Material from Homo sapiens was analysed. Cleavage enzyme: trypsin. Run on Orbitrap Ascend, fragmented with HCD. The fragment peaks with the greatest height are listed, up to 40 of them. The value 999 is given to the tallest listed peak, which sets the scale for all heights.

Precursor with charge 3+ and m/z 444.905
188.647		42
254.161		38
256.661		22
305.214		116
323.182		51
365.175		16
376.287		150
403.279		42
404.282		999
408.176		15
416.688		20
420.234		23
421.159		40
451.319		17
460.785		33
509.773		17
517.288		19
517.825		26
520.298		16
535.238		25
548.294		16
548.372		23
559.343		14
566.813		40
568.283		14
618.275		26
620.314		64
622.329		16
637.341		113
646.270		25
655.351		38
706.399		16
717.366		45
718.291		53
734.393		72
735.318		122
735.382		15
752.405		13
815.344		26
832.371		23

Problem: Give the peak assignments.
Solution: 254.16 internal-PR, 305.21 intact tag, 376.29 a1, 404.28 b1, 408.18 y7-NH3++, 416.69 y7++, 421.16 internal-PRS(+79.97), 460.79 b6-H3PO4++, 509.77 b6++, 622.33 b8++, 637.34 y6-H3PO4, 646.27 internal-PRS(+79.97)PQ, 718.29 y6-NH3, 734.39 y7-H3PO4, 735.32 y6, 815.34 y7-NH3, 832.37 y7

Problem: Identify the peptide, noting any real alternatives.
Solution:
  (+304.21)-VPPPRS(+79.97)PQA [99%]